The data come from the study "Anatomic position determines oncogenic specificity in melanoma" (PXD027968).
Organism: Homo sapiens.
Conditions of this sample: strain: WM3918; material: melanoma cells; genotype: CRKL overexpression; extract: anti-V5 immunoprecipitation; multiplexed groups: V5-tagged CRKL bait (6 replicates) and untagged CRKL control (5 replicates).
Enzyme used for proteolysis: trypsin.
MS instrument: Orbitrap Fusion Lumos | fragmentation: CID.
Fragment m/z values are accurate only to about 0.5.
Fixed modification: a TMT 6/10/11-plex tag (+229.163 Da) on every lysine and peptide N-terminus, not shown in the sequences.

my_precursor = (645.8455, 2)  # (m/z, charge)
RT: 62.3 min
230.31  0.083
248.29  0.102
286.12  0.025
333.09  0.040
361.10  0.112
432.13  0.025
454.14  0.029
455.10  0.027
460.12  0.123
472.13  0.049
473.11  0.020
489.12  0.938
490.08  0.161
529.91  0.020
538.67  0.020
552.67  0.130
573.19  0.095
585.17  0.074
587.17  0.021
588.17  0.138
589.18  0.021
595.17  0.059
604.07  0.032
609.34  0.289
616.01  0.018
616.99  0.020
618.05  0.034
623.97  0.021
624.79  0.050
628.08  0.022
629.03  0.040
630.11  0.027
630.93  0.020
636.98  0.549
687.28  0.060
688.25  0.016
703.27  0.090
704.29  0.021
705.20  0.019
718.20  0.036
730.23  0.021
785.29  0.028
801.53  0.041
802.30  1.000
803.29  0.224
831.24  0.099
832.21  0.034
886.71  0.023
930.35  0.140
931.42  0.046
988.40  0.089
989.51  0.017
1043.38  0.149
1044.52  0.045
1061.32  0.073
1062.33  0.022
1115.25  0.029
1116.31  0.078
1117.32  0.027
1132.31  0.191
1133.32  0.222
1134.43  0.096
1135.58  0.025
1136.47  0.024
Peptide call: MVLNDWQR
Chance of being right: 0.99
Runners-up: n/a
PTMs: only the fixed ones; Molecular formula: C54[13C]4H92N15[15N]O15S; Error: +0.9 ppm; Matched intensity: 64%; Bond coverage: 7 of 7; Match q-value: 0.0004; From protein: Nucleolar GTP-binding protein 2 (GNL2, Q13823); Measured neutral mass: 1289.676 Da
Ion assignments: 802.30 [b5] | 489.12 [y3] | 636.98 [prec-H2O^2] | 803.29 [b5 iso1] | 490.08 [y3 iso1] | 930.35 [y7] | 460.12 [b2] | 361.10 [b1] | 831.24 [y6] | 573.19 [b3] | 988.40 [b6] | 1116.31 [b7] | 687.28 [b4] | 472.13 [y3-NH3] | 931.42 [y7 iso1] | 333.09 [a1] | 718.20 [y5] | 832.21 [y6 iso1] | 604.07 [y4] | 785.29 [b5-NH3] | 1117.32 [b7 iso1] | 286.12 [y2-NH3] | 432.13 [a2] | 587.17 [y4-NH3] | 473.11 [y3-NH3 iso1] | 989.51 [b6 iso1] | 688.25 [b4 iso1]